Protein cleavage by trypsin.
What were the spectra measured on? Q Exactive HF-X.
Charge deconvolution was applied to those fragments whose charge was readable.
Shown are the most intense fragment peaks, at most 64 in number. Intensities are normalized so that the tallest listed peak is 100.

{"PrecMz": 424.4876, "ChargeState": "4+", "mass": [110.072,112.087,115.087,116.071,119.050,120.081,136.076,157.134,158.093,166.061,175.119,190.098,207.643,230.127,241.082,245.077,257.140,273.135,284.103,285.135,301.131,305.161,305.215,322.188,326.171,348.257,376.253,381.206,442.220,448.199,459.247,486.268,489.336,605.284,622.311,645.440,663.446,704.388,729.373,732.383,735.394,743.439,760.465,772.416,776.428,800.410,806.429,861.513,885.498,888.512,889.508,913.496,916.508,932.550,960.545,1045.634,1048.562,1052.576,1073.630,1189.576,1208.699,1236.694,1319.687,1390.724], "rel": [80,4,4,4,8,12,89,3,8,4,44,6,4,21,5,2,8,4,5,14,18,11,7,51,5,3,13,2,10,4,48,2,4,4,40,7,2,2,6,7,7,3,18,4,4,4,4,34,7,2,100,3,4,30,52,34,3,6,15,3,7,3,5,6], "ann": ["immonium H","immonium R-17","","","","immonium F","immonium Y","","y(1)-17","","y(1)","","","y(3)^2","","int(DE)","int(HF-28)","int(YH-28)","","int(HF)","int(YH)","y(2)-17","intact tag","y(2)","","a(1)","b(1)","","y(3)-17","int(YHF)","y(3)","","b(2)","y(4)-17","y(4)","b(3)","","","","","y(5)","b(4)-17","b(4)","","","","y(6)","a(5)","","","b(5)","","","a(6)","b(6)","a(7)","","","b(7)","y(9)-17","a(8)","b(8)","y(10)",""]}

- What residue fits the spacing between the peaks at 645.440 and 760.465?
  The difference is 115.025, which corresponds to aspartate (D), residue mass 115.027.

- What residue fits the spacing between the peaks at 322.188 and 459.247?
  The two peaks differ by 137.059; this matches histidine (H), residue mass 137.059.

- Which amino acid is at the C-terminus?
  Arginine, written R.

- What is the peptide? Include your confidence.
    (+304.21)-AIRDEAIYHFR | 0.99

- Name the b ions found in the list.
  b1, b2, b3, b4, b5, b6, b7 and b8.

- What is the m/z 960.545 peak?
  m/z 960.545, ion b(6), the first 6 residues (AIRDEA), charge 1+.